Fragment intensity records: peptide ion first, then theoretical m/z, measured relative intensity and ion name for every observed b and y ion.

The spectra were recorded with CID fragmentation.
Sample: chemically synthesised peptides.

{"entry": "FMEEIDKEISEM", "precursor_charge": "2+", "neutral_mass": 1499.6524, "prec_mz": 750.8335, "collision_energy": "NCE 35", "peaks": [[279.101, 0.26, "y2"], [279.116, 0.26, "b2"], [366.133, 0.24, "y3"], [408.159, 0.16, "b3"], [426.194, 0.08, "y7^2"], [447.207, 0.16, "b7^2"], [479.217, 0.13, "y4"], [482.736, 0.04, "y8^2"], [511.729, 0.11, "b8^2"], [537.201, 0.11, "b4"], [547.258, 0.09, "y9^2"], [568.271, 0.29, "b9^2"], [608.260, 0.13, "y5"], [611.779, 0.24, "y10^2"], [611.787, 0.24, "b10^2"], [650.285, 0.33, "b5"], [676.308, 0.61, "b11^2"], [677.299, 0.08, "y11^2"], [736.355, 0.09, "y6"], [765.312, 0.08, "b6"], [851.382, 0.34, "y7"], [893.407, 0.07, "b7"], [964.466, 0.14, "y8"], [1022.450, 0.19, "b8"], [1093.508, 0.07, "y9"], [1135.534, 1.00, "b9"], [1222.551, 0.51, "y10"], [1222.566, 0.51, "b10"], [1351.609, 0.10, "b11"], [1353.591, 0.01, "y11"]]}

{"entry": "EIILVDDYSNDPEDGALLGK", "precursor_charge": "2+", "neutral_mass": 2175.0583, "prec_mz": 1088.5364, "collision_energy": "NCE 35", "peaks": [[317.218, 0.07, "y3"], [356.218, 0.05, "b3"], [430.302, 0.15, "y4"], [469.302, 0.11, "b4"], [501.340, 0.02, "y5"], [507.759, 0.01, "y10^2"], [558.361, 0.16, "y6"], [568.370, 0.12, "b5"], [608.296, 0.01, "y12^2"], [673.388, 0.13, "y7"], [683.397, 0.04, "b6"], [689.828, 0.01, "y13^2"], [747.341, 0.02, "y14^2"], [798.424, 0.09, "b7"], [802.430, 0.04, "y8"], [804.855, 0.02, "y15^2"], [854.389, 0.05, "y16^2"], [899.483, 1.00, "y9"], [910.931, 0.14, "y17^2"], [961.488, 0.28, "b8"], [967.473, 0.31, "y18^2"], [1014.510, 0.40, "y10"], [1024.015, 0.01, "y19^2"], [1048.520, 0.11, "b9"], [1128.553, 0.31, "y11"], [1162.563, 0.09, "b10"], [1215.585, 0.75, "y12"], [1277.590, 0.45, "b11"], [1374.642, 0.01, "b12"], [1378.649, 0.28, "y13"], [1493.675, 0.21, "y14"], [1503.685, 0.07, "b13"], [1608.702, 0.61, "y15"], [1618.712, 0.09, "b14"], [1675.733, 0.02, "b15"], [1707.771, 0.21, "y16"], [1746.771, 0.16, "b16"], [1820.855, 0.05, "y17"], [1859.854, 0.15, "b17"], [1933.939, 0.01, "y18"], [1972.939, 0.30, "b18"]]}

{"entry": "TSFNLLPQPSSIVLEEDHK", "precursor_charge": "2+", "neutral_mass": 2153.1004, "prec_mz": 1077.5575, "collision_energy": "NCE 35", "peaks": [[336.155, 0.01, "b3"], [399.199, 0.01, "y3"], [450.198, 0.02, "b4"], [528.241, 0.05, "y4"], [535.280, 0.03, "y9^2"], [563.282, 0.04, "b5"], [627.322, 0.01, "y11^2"], [657.284, 0.03, "y5"], [676.366, 0.11, "b6"], [691.352, 0.01, "y12^2"], [739.878, 0.02, "y13^2"], [770.368, 0.05, "y6"], [773.419, 0.01, "b7"], [796.420, 0.04, "y14^2"], [869.436, 0.05, "y7"], [901.478, 0.03, "b8"], [909.983, 0.04, "y16^2"], [982.520, 0.02, "y8"], [998.531, 0.01, "b9"], [1004.505, 0.03, "b18^2"], [1069.552, 0.06, "y9"], [1085.563, 0.01, "b10"], [1156.584, 0.01, "y10"], [1172.595, 0.01, "b11"], [1253.637, 0.21, "y11"], [1285.679, 0.01, "b12"], [1381.696, 0.01, "y12"], [1384.747, 0.02, "b13"], [1478.749, 1.00, "y13"], [1591.833, 0.09, "y14"], [1626.874, 0.01, "b15"], [1704.917, 0.01, "y15"], [1818.960, 0.01, "y16"], [1870.943, 0.01, "b17"]]}

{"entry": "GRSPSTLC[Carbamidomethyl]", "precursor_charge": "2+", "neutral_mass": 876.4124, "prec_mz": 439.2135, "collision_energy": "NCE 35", "peaks": [[179.048, 0.52, "y1"], [214.130, 0.01, "b2"], [243.127, 0.01, "b5^2"], [292.133, 0.15, "y2"], [301.162, 0.02, "b3"], [350.193, 0.06, "b7^2"], [393.180, 0.03, "y3"], [398.215, 0.01, "b4"], [410.703, 0.04, "y7^2"], [480.212, 0.01, "y4"], [485.247, 0.04, "b5"], [577.265, 0.03, "y5"], [586.294, 0.16, "b6"], [664.297, 0.04, "y6"], [699.378, 1.00, "b7"], [820.398, 0.01, "y7"]]}

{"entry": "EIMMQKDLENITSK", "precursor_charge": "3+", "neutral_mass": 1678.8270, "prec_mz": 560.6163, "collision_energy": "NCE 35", "peaks": [[224.642, 0.01, "y4^2"], [234.145, 0.06, "y2"], [243.134, 0.04, "b2"], [281.663, 0.04, "y5^2"], [335.193, 0.21, "y3"], [346.185, 0.03, "y6^2"], [374.174, 0.02, "b3"], [381.188, 0.01, "b6^2"], [402.727, 0.08, "y7^2"], [438.701, 0.04, "b7^2"], [448.277, 0.09, "y4"], [460.240, 0.02, "y8^2"], [505.215, 0.01, "b4"], [524.288, 0.65, "y9^2"], [562.320, 0.01, "y5"], [588.317, 1.00, "y10^2"], [633.273, 0.01, "b5"], [653.837, 0.53, "y11^2"], [673.328, 0.03, "b11^2"], [691.362, 0.39, "y6"], [719.357, 0.58, "y12^2"], [723.852, 0.01, "b12^2"], [761.368, 0.01, "b6"], [767.368, 0.01, "b13^2"], [775.899, 0.01, "y13^2"], [804.446, 0.07, "y7"], [876.395, 0.01, "b7"], [919.473, 0.03, "y8"], [989.479, 0.01, "b8"], [1047.568, 0.01, "y9"], [1118.522, 0.01, "b9"], [1232.565, 0.01, "b10"], [1306.667, 0.01, "y11"]]}

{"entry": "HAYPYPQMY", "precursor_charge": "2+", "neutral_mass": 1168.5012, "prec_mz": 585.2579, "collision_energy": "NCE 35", "peaks": [[182.081, 0.08, "y1"], [209.103, 0.01, "b2"], [235.113, 0.01, "b4^2"], [313.122, 0.24, "y2"], [365.171, 0.01, "b6^2"], [372.167, 0.09, "b3"], [429.201, 0.37, "b7^2"], [441.180, 0.01, "y3"], [469.219, 0.01, "b4"], [494.721, 1.00, "b8^2"], [538.233, 0.60, "y4"], [632.283, 0.77, "b5"], [701.296, 0.01, "y5"], [729.336, 0.03, "b6"], [798.349, 0.11, "y6"], [857.394, 0.77, "b7"], [961.412, 0.01, "y7"], [988.435, 0.30, "b8"], [1032.450, 0.01, "y8"]]}

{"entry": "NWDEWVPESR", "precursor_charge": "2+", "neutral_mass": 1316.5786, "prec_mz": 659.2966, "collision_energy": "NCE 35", "peaks": [[262.151, 0.03, "y2"], [294.161, 0.01, "y5^2"], [301.130, 0.08, "b2"], [391.194, 0.01, "y3"], [416.156, 0.03, "b3"], [488.246, 1.00, "y4"], [545.199, 0.10, "b4"], [587.315, 0.21, "y5"], [602.275, 0.03, "y9^2"], [731.278, 0.14, "b5"], [773.394, 0.14, "y6"], [830.347, 0.53, "b6"], [902.437, 0.07, "y7"], [927.400, 0.01, "b7"], [1017.464, 0.24, "y8"], [1056.442, 0.01, "b8"], [1143.474, 0.01, "b9"], [1203.543, 0.01, "y9"]]}

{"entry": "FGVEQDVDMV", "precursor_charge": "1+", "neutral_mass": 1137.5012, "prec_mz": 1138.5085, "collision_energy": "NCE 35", "peaks": [[364.154, 0.01, "y3"], [433.208, 0.03, "b4"], [463.222, 0.01, "y4"], [561.267, 0.15, "b5"], [578.249, 0.01, "y5"], [676.294, 0.18, "b6"], [706.308, 0.08, "y6"], [775.362, 0.43, "b7"], [835.350, 0.05, "y7"], [890.389, 0.63, "b8"], [934.419, 0.01, "y8"], [991.440, 0.01, "y9"], [1021.430, 1.00, "b9"]]}

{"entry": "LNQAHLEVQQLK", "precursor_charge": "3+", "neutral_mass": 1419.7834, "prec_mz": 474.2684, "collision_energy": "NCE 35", "peaks": [[147.113, 0.01, "y1"], [228.134, 0.11, "b2"], [258.661, 0.01, "y4^2"], [260.197, 0.01, "y2"], [282.648, 0.01, "b5^2"], [308.195, 0.03, "y5^2"], [339.190, 0.02, "b6^2"], [356.193, 0.03, "b3"], [372.716, 0.01, "y6^2"], [388.255, 0.02, "y3"], [403.711, 0.05, "b7^2"], [427.230, 0.01, "b4"], [429.258, 0.06, "y7^2"], [497.788, 0.12, "y8^2"], [516.314, 0.06, "y4"], [517.275, 0.04, "b9^2"], [533.306, 0.35, "y9^2"], [564.289, 0.04, "b5"], [581.304, 0.03, "b10^2"], [597.336, 0.79, "y10^2"], [615.382, 0.08, "y5"], [637.846, 0.06, "b11^2"], [654.357, 1.00, "y11^2"], [677.373, 0.01, "b6"], [744.425, 0.05, "y6"], [806.416, 0.01, "b7"], [857.509, 0.02, "y7"], [905.484, 0.01, "b8"], [994.568, 0.01, "y8"], [1033.542, 0.01, "b9"], [1065.605, 0.01, "y9"], [1161.601, 0.01, "b10"]]}

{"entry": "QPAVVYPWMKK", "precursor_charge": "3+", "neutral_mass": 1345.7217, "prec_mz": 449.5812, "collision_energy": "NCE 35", "peaks": [[138.108, 0.01, "y2^2"], [147.113, 0.35, "y1"], [203.628, 0.01, "y3^2"], [226.119, 0.01, "b2"], [275.208, 0.27, "y2"], [296.667, 0.01, "y4^2"], [297.156, 0.01, "b3"], [345.194, 0.66, "y5^2"], [396.224, 0.01, "b4"], [406.248, 0.09, "y3"], [426.725, 0.96, "y6^2"], [476.260, 1.00, "y7^2"], [495.293, 0.01, "b5"], [525.794, 0.13, "y8^2"], [561.312, 0.52, "y9^2"], [592.328, 0.58, "y4"], [600.815, 0.29, "b10^2"], [658.356, 0.01, "b6"], [689.380, 0.40, "y5"], [755.409, 0.01, "b7"], [852.444, 0.02, "y6"], [941.488, 0.29, "b8"], [951.512, 0.01, "y7"], [1072.528, 0.01, "b9"]]}

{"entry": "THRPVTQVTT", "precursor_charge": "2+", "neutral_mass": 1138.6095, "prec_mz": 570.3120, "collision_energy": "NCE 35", "peaks": [[221.113, 0.06, "y2"], [239.114, 0.05, "b2"], [296.172, 0.01, "b5^2"], [320.182, 0.01, "y3"], [395.215, 0.12, "b3"], [410.725, 0.19, "b7^2"], [448.240, 0.01, "y4"], [451.259, 0.08, "y8^2"], [460.259, 0.77, "b8^2"], [492.268, 0.01, "b4"], [510.783, 1.00, "b9^2"], [519.788, 0.07, "y9^2"], [549.288, 0.03, "y5"], [591.336, 0.06, "b5"], [648.356, 0.01, "y6"], [692.384, 0.03, "b6"], [745.409, 0.10, "y7"], [820.442, 0.08, "b7"], [901.510, 0.10, "y8"], [919.511, 0.16, "b8"], [1020.559, 0.01, "b9"]]}

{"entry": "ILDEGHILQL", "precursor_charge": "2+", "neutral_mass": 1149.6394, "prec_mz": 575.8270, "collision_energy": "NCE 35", "peaks": [[227.175, 0.12, "b2"], [260.160, 0.09, "y2"], [312.197, 0.01, "y5^2"], [333.166, 0.01, "b6^2"], [342.202, 0.06, "b3"], [373.245, 0.03, "y3"], [389.708, 0.01, "b7^2"], [405.229, 0.01, "y7^2"], [446.250, 0.04, "b8^2"], [462.743, 0.01, "y8^2"], [471.245, 0.03, "b4"], [486.329, 0.02, "y4"], [510.280, 1.00, "b9^2"], [519.285, 0.05, "y9^2"], [528.266, 0.01, "b5"], [623.388, 0.01, "y5"], [665.325, 0.05, "b6"], [680.409, 0.05, "y6"], [778.409, 0.08, "b7"], [809.452, 0.06, "y7"], [891.493, 0.35, "b8"], [924.479, 0.40, "y8"], [1019.552, 0.14, "b9"], [1037.563, 0.03, "y9"]]}

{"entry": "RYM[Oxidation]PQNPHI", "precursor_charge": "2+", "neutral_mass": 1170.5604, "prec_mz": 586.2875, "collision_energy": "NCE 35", "peaks": [[269.161, 0.15, "y2"], [320.172, 0.02, "b2"], [346.663, 0.02, "b5^2"], [366.214, 0.22, "y3"], [403.684, 0.11, "b6^2"], [452.211, 0.03, "b7^2"], [467.207, 0.25, "b3"], [480.257, 0.02, "y4"], [508.237, 0.09, "y8^2"], [520.740, 1.00, "b8^2"], [564.260, 0.17, "b4"], [608.315, 0.01, "y5"], [692.318, 0.11, "b5"], [705.368, 0.12, "y6"], [806.361, 0.56, "b6"], [852.403, 0.01, "y7"], [903.414, 0.04, "b7"], [1015.467, 0.03, "y8"], [1040.473, 0.01, "b8"]]}

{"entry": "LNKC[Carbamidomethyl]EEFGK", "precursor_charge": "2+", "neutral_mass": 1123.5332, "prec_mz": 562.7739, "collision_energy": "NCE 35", "peaks": [[204.134, 0.10, "y2"], [228.134, 0.13, "b2"], [305.148, 0.01, "y5^2"], [323.155, 0.01, "b5^2"], [351.203, 0.41, "y3"], [356.229, 0.04, "b3"], [385.163, 0.01, "y6^2"], [449.210, 0.80, "y7^2"], [461.210, 0.02, "b7^2"], [480.245, 0.23, "y4"], [489.721, 0.05, "b8^2"], [506.232, 0.70, "y8^2"], [516.260, 0.14, "b4"], [609.288, 0.19, "y5"], [645.302, 0.12, "b5"], [769.319, 1.00, "y6"], [774.345, 0.26, "b6"], [897.413, 0.55, "y7"], [921.413, 0.14, "b7"], [978.435, 0.09, "b8"], [1011.456, 0.03, "y8"]]}